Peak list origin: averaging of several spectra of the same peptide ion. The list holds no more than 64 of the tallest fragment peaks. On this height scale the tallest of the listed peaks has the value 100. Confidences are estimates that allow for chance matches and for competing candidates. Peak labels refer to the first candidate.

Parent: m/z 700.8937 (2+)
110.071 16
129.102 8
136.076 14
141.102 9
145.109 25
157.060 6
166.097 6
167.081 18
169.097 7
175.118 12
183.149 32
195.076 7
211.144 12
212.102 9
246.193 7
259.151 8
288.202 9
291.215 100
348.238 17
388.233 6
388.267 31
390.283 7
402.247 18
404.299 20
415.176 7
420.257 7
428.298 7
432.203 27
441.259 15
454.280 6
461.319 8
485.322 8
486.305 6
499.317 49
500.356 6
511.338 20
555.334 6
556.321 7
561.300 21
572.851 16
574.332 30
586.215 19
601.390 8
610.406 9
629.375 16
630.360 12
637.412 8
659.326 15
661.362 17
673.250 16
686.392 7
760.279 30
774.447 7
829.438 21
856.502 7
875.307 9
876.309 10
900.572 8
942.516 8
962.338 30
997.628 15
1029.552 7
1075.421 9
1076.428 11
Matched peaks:
175.118 y1+
432.203 y3+
659.326 y5+
829.438 y7+
942.516 y8+
1029.552 y9+
259.151 b1+
629.375 b5+
856.502 b7+
415.176 y3-NH3+
441.259 b3-H2O+
555.334 b4-NH3+
145.109 whole tag
Match: [+144.1021]-NLSLGINIPC[+57.0215]R
Confidence in the match: 99%
PTMs: an iTRAQ 4-plex tag on the N-terminus and carbamidomethylation on C10
Chemical formula: C57[13C]3H105N18[15N]O17S
Residues the ladder does not order: P9-C10

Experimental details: The sample material stems from Plasmodium falciparum. Peptide fragmentation: HCD.